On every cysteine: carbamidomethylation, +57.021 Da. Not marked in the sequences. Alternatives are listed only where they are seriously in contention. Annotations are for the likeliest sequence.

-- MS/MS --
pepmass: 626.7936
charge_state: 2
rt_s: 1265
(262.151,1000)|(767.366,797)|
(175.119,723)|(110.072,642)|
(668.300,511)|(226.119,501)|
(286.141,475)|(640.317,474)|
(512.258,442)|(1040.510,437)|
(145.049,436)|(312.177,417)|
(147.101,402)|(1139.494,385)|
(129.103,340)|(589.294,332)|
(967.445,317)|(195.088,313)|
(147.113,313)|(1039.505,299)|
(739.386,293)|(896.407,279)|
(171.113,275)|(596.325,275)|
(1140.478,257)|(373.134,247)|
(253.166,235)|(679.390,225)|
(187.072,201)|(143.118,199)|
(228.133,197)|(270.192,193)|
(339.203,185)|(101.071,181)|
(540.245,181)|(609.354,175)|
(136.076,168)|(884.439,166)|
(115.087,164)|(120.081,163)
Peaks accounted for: y1 +R (175.119) | y2 +S (262.151) | y4 +YD (540.245) | y5 +Q (668.300) | y6 +V (767.366) | y7 +E (896.407) | y8 +A (967.445) | y10 +GD (1139.494) | b2 +IG (171.113) | b3 +D (286.141) | a2 (143.118) | internal GDAE (373.134) | immonium Q (101.071) | immonium Y (136.076)
Assignment: IGDAEVQYDSR
Match probability: 99%
Monoisotopic mass: 1251.5731 Da | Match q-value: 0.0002 | Precursor neutral mass: 1251.573 Da | Residues whose order the peaks leave open: Y8-D9
Likely co-fragmented peptide: LRPSPGASGTDVVQAEHR (3+, m/z 626.33): b2 (270.192) | y2 (312.177) | y4 (512.258) | y5 (640.317) | b7 (679.390) | y6 (739.386)

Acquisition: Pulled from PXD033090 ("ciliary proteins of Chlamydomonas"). Sample origin: Chlamydomonas reinhardtii. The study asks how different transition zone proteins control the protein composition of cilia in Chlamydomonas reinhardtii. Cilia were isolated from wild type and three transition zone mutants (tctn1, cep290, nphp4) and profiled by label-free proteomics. Sample details: strain: 21gr (CC-1690, mt+); genotype: wild type; material: cilia. Enzyme used for proteolysis: trypsin. Fragmentation: HCD; instrument: Q Exactive HF.